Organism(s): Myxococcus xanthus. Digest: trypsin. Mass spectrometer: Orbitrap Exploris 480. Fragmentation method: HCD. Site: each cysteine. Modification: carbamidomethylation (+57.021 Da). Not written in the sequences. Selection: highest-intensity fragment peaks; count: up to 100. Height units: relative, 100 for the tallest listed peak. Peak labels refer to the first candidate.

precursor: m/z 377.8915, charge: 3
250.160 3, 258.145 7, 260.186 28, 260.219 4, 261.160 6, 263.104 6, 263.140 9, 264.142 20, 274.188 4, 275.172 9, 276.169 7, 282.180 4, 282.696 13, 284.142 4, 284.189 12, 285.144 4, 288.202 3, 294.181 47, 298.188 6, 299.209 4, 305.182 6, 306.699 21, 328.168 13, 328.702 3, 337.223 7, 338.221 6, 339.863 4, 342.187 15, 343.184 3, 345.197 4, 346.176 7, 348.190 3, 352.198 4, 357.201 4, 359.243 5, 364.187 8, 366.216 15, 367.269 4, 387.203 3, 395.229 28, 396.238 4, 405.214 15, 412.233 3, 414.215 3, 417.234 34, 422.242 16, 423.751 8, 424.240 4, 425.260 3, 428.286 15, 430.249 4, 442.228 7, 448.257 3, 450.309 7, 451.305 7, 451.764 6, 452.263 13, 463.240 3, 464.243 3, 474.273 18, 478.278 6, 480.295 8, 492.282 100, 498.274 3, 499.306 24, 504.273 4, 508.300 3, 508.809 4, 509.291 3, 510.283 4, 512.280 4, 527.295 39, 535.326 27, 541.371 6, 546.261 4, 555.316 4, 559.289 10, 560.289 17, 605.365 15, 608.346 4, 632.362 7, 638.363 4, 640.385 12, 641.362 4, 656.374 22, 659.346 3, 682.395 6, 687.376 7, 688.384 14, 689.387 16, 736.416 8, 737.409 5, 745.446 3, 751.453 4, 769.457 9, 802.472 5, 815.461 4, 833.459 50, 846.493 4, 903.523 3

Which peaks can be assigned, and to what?
y2 +FK = 294.181, y3 +T = 395.229, y4 +P = 492.282, y5 +L = 605.365, y7 +PM = 833.459, y7++ = 417.234, b3 +LGK = 299.209, b6 +PML = 640.385, y2-H2O = 276.169, y4-H2O = 474.273, b3-NH3 = 282.180, b5-H2O = 509.291, int PTF-H2O = 328.168, int PML = 342.187, int PTF = 346.176, int GKPM = 414.215

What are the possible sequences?
LGKPMLPTFK
P(correct): 99%
Competing matches: none